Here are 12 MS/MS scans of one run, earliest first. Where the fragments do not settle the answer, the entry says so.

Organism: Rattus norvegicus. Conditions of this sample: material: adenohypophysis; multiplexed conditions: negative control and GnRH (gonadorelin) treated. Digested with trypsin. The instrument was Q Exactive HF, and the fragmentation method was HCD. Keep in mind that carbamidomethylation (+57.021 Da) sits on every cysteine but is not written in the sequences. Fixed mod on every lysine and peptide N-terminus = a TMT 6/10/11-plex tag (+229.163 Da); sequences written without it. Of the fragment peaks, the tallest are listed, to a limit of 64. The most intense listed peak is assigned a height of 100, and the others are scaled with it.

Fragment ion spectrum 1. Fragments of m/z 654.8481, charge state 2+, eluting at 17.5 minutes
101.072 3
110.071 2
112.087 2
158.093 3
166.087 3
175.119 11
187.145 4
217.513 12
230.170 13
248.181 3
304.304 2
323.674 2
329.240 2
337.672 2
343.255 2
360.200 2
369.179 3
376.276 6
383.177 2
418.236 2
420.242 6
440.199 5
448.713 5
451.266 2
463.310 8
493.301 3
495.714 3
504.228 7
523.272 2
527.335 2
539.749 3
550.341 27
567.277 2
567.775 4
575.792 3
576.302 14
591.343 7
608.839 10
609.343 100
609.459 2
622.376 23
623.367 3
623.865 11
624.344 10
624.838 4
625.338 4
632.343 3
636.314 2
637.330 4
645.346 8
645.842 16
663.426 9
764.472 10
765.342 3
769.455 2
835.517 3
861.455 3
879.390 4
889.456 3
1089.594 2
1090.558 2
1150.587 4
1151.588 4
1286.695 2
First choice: no reliable match
Neutral mass: 1307.682 Da

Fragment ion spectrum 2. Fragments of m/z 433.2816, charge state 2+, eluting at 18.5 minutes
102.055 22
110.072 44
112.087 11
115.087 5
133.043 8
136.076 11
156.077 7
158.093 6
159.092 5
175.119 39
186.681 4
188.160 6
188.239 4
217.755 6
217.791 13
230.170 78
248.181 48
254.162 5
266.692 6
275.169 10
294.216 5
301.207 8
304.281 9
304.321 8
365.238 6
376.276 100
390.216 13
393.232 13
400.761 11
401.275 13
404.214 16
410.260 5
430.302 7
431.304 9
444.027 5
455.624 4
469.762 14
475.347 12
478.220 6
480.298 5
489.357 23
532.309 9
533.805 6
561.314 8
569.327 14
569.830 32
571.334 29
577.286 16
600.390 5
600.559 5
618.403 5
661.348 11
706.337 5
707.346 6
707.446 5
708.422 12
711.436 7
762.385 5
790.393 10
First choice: unidentified
Neutral mass: 864.549 Da

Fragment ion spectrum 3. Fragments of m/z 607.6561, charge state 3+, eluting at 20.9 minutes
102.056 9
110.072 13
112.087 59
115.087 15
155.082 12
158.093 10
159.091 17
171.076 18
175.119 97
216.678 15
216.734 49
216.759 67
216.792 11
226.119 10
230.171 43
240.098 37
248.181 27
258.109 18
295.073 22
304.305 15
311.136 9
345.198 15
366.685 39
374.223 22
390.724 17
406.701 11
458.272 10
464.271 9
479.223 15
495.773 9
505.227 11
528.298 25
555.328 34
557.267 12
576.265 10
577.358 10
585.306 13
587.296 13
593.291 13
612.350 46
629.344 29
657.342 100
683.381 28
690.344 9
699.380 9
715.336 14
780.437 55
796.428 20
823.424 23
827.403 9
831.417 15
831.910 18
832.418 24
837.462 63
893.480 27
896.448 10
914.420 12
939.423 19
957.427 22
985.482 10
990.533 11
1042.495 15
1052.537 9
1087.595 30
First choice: none found
Neutral mass: 1819.946 Da

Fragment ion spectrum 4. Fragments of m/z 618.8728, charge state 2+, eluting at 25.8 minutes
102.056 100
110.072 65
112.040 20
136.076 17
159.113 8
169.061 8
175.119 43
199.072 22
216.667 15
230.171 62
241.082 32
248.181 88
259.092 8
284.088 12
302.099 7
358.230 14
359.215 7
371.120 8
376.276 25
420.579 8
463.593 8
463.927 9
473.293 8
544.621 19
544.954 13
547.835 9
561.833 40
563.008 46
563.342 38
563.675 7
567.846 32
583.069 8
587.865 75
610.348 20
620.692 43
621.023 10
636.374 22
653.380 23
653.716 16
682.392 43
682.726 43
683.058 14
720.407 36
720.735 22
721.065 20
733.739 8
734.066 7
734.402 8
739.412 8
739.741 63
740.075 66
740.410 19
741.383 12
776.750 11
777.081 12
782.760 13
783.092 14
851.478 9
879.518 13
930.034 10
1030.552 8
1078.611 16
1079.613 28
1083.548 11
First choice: unknown
Neutral mass: 1235.731 Da

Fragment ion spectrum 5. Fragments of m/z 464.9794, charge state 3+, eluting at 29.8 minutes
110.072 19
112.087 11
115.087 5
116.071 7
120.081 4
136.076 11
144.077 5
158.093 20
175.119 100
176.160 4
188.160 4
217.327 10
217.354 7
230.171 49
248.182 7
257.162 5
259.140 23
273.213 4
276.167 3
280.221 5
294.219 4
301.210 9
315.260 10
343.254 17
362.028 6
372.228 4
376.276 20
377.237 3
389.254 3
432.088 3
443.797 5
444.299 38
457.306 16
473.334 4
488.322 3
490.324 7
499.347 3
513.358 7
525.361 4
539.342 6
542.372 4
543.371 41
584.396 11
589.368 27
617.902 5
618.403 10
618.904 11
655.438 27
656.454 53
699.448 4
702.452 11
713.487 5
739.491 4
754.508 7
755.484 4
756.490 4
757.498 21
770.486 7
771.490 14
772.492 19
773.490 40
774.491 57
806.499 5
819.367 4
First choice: no confident match
Neutral mass: 1391.916 Da

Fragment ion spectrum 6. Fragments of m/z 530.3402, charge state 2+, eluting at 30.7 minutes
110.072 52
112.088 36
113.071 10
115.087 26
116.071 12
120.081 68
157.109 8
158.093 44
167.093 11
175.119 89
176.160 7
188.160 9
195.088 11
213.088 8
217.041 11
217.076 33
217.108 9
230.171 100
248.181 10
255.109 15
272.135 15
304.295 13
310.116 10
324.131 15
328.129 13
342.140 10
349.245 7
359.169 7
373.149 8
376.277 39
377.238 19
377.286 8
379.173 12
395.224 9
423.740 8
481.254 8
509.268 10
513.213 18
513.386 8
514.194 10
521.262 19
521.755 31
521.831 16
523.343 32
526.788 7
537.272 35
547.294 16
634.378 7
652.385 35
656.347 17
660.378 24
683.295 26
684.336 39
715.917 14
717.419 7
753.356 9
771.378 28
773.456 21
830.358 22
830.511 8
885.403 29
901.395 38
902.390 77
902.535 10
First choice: not identified
Neutral mass: 1058.666 Da

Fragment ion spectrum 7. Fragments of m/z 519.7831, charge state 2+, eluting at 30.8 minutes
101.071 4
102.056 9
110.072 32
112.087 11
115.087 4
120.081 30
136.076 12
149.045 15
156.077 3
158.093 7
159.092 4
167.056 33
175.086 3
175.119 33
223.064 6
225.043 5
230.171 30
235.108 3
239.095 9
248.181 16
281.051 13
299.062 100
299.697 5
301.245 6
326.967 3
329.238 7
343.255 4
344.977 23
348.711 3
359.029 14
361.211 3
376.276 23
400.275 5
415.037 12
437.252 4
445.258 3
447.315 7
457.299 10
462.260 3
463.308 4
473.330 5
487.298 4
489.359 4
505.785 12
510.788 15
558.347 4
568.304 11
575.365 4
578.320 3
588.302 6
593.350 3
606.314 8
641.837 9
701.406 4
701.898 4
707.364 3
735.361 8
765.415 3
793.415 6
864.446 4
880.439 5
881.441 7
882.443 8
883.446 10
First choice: none found
Neutral mass: 1037.552 Da

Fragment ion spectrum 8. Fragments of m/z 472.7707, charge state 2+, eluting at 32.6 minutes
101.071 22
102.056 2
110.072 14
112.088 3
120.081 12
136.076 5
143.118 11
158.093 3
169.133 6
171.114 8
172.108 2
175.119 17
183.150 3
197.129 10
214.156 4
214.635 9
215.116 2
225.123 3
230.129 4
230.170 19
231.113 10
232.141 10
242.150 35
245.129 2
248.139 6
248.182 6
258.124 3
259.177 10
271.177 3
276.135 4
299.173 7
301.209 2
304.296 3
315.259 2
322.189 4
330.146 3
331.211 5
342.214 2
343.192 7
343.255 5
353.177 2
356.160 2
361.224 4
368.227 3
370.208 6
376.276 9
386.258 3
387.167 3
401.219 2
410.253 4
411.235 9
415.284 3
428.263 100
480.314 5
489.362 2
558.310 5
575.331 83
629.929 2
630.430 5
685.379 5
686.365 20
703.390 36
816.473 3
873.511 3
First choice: not identified
Neutral mass: 943.527 Da

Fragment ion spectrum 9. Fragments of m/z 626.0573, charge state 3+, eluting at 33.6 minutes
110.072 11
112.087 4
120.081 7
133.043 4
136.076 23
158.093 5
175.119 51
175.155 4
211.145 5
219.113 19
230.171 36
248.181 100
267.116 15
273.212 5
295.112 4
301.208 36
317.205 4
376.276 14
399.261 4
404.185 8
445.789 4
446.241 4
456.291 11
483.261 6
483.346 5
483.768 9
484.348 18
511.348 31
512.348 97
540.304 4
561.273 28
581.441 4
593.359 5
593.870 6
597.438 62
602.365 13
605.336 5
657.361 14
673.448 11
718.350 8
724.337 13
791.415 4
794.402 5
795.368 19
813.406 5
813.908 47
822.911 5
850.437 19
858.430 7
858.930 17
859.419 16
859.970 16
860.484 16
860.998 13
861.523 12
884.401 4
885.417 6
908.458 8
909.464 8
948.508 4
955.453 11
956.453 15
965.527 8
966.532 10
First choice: no reliable match
Neutral mass: 1875.150 Da

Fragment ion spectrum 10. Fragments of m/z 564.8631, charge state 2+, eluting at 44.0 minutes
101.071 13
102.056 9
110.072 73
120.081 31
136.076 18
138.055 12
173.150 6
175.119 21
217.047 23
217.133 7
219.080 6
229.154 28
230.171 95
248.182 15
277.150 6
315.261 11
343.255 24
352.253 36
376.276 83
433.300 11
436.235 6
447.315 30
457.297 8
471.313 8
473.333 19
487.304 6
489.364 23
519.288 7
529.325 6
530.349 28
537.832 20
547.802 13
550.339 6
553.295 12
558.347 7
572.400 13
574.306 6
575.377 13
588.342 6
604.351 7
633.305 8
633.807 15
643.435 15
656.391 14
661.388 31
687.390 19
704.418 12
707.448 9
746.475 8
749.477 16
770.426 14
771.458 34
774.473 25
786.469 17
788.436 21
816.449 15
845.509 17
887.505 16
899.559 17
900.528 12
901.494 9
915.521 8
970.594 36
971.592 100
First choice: LAGQGPK
Certainty: 0.70
Runners-up: something unlisted (confidence 0.30)
Neutral mass: 1127.712 Da
Ion assignments:
101.071 13 immonium Q
102.056 9 ?
110.072 73 ?
120.081 31 ?
136.076 18 ?
138.055 12 ?
173.150 6 ?
175.119 21 ?
217.047 23 ?
217.133 7 ?
219.080 6 ?
229.154 28 ?
230.171 95 cleaved tag
248.182 15 ?
277.150 6 ?
315.261 11 a1
343.255 24 b1
352.253 36 ?
376.276 83 y1
433.300 11 ?
436.235 6 ?
447.315 30 ?
457.297 8 ?
471.313 8 b3
473.333 19 y2
487.304 6 ?
489.364 23 ?
519.288 7 ?
529.325 6 ?
530.349 28 y3
537.832 20 ?
547.802 13 ?
550.339 6 ?
553.295 12 ?
558.347 7 ?
572.400 13 ?
574.306 6 ?
575.377 13 ?
588.342 6 ?
604.351 7 ?
633.305 8 ?
633.807 15 ?
643.435 15 ?
656.391 14 b5
661.388 31 ?
687.390 19 ?
704.418 12 ?
707.448 9 ?
746.475 8 ?
749.477 16 ?
770.426 14 ?
771.458 34 ?
774.473 25 ?
786.469 17 y6
788.436 21 ?
816.449 15 ?
845.509 17 ?
887.505 16 ?
899.559 17 ?
900.528 12 ?
901.494 9 ?
915.521 8 ?
970.594 36 ?
971.592 100 ?

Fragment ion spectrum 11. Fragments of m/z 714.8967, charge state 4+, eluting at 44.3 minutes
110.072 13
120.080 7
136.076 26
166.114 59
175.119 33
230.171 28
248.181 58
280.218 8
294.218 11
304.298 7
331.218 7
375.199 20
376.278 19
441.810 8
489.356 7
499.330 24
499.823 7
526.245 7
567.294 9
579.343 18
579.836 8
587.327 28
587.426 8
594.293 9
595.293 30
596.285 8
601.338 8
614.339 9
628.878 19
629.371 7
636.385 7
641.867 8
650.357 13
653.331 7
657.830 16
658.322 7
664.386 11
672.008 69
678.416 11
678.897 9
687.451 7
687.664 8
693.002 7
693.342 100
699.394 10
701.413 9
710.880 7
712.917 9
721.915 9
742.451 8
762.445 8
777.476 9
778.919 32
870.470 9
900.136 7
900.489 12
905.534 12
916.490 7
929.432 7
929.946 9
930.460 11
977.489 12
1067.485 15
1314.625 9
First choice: unassigned
Neutral mass: 2855.558 Da

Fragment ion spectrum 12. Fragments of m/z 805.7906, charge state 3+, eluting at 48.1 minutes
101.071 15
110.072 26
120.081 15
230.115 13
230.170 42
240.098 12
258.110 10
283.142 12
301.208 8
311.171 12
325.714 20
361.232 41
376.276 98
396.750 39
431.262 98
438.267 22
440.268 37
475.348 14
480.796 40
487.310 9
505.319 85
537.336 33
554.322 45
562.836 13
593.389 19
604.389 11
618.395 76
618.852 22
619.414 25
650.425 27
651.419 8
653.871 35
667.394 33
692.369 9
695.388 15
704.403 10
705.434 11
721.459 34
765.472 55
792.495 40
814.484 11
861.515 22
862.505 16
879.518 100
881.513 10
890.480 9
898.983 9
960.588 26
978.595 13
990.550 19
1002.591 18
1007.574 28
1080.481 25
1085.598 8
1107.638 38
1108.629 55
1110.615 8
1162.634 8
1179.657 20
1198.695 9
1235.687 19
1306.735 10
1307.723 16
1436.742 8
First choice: not identified
Neutral mass: 2414.350 Da